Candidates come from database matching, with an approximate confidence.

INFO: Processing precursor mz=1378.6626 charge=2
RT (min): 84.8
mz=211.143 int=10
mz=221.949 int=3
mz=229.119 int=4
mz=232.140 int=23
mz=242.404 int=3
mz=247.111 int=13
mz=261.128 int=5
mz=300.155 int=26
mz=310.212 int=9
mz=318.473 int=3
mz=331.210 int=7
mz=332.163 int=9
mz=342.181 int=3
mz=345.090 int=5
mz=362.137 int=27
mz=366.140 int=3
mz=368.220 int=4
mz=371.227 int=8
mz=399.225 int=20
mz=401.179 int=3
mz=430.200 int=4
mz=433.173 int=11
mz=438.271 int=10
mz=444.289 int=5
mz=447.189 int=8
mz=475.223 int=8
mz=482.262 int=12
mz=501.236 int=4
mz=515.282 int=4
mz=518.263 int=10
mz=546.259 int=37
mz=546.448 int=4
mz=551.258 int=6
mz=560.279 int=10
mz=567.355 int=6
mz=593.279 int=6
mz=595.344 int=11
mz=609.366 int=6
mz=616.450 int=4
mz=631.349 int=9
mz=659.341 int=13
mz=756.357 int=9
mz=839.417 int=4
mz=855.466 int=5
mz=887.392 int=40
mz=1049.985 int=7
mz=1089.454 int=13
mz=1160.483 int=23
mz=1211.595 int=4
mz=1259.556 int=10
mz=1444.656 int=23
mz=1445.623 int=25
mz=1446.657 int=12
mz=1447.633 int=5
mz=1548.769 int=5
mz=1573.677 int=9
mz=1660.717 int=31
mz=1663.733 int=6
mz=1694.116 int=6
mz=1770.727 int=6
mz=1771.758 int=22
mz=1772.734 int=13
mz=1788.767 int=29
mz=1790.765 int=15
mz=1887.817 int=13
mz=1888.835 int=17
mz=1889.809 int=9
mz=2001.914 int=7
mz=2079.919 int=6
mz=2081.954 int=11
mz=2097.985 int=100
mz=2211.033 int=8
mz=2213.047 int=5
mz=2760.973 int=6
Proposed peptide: ALDVM[+15.9949]IPLVQSEGQVASDMYC[+45.9877]LVGR
P(correct): 90%
From protein: mitogen-activated protein kinase kinase kinase (MAP3K5, A0A8C0M897)
Position in protein: 363-387
Taxon: Canis lupus
Measured neutral mass: 2755.311 Da
Peak identities:
211.143: IP internal
229.119: LD internal
232.140: y2
247.111: VM[+15.9949] internal
261.128: M[+15.9949]I internal
300.155: b3
310.212: PLV internal
331.210: y3
362.137: DVM[+15.9949] internal
371.227: a4
399.225: b4
438.271: PLVQ internal
444.289: y4
475.223: LDVM[+15.9949] internal
482.262: b5-CH4SO
518.263: a5
546.259: b5
593.279: y5
595.344: b6-CH4SO
631.349: a6
659.341: b6
756.357: y6
887.392: y7
1089.454: y9
1160.483: y10
1259.556: y11
1444.656: y13
1573.677: y14
1660.717: y15
1770.727: y16-H2O
1771.758: y16-NH3
1788.767: y16
1887.817: y17
1888.835: y17 isotope
2097.985: y19
2211.033: y20

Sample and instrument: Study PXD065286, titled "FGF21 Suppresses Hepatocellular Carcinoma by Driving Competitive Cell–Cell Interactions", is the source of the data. This sample is of Canis lupus familiaris origin. Recorded for this sample: strain: MDCK; material: cells; genotype: FLAG-tagged ASK1 stable expression with tetracycline-inducible Scrib shRNA; extract: biotin switch, anti-FLAG immunoprecipitation of ASK1, trypsin digest. The protease here was trypsin. Mass spectrometer used: Q Exactive.